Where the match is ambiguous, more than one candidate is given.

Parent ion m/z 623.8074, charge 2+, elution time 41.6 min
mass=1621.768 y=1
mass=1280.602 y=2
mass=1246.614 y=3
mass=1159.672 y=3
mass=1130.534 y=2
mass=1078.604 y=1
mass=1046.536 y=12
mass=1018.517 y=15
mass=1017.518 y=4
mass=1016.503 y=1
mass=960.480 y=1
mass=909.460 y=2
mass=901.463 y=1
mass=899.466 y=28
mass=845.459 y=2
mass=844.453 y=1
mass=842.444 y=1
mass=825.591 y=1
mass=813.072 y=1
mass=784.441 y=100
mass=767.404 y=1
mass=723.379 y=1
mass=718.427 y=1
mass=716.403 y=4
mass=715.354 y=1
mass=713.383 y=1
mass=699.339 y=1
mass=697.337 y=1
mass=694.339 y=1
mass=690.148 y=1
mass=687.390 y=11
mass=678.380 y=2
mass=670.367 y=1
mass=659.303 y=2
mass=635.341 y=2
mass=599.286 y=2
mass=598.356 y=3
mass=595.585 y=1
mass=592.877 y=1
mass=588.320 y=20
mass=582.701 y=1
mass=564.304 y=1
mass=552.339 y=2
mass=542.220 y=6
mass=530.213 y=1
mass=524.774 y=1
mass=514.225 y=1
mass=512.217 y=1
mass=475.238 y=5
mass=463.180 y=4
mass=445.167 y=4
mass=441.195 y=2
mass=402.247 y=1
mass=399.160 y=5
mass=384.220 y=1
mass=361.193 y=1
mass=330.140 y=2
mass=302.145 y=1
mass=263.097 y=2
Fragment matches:
361.193,y2 +RW
475.238,y3 +N
588.320,y4 +L
687.390,y5 +V
784.441,y6 +P
899.466,y7 +D
1046.536,y8 +F
463.180,b4
659.303,b6 +PV
670.367,y5-NH3
330.140,b3-H2O
445.167,b4-H2O
542.220,b5-H2O
1246.614,prec
263.097,int(FD)
Possible peptides:
- EAFDPVLNRW (confidence 0.99)
Modifications: none
Calculated mass: 1245.6142 Da
Error: -11.2 ppm
Explained intensity: 70%
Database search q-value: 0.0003
Protein: Kelch-like protein 8 (KLHL8, Q9P2G9)
Species: Homo sapiens
Measured neutral mass: 1245.600 Da
Order not shown by the fragments: E1-A2, R9-W10

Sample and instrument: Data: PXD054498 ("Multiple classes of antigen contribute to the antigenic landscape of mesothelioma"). Organism of origin: Homo sapiens. Experimental condition: material: pleural effusion cells; clinical group: epithelioid malignant pleural mesothelioma; extract: HLA class I peptides (W6/32 immunoprecipitation). A protease was not used on the sample before the peptides were measured. The spectra were recorded on Bruker Daltonics timsTOF series.